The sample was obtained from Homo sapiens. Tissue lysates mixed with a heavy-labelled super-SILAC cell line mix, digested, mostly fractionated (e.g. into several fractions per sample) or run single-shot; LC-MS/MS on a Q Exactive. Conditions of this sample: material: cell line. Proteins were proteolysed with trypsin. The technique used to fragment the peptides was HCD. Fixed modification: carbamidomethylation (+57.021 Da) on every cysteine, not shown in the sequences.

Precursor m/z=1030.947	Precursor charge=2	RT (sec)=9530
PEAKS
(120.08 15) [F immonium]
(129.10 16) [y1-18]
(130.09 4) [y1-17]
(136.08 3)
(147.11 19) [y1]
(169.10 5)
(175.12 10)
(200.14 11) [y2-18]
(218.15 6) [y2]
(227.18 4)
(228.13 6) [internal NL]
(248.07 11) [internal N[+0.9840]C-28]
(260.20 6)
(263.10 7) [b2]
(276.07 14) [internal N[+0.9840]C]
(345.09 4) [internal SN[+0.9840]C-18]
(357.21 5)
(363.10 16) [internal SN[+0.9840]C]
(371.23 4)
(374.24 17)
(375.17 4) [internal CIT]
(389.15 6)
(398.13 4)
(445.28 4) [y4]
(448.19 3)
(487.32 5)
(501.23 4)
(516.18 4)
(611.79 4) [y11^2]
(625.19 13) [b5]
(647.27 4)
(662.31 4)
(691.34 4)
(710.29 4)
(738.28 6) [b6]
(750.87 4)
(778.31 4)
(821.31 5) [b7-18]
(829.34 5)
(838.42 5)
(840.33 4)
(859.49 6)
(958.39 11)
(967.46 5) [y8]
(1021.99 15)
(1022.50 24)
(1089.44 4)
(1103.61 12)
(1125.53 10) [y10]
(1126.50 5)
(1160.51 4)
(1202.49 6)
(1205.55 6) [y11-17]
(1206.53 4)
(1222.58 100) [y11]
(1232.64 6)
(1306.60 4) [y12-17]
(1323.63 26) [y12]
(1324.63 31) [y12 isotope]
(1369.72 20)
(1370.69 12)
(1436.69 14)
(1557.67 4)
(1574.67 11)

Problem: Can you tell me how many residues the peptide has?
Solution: A total of 18 residues.

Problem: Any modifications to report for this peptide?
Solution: Yes, this peptide has deamidation on N4.

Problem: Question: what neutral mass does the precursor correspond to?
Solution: Taking the proton mass 1.00728 off the m/z and then multiplying by 2 gives 2059.879 Da.

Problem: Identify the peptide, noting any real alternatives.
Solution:
* FDSN[+0.9840]CITPGTEFMDNLAK, 0.90

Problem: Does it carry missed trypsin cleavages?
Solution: It has none.

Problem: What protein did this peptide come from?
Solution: 5'-3' exoribonuclease 2 (XRN2, Q9H0D6), residues 155 to 172.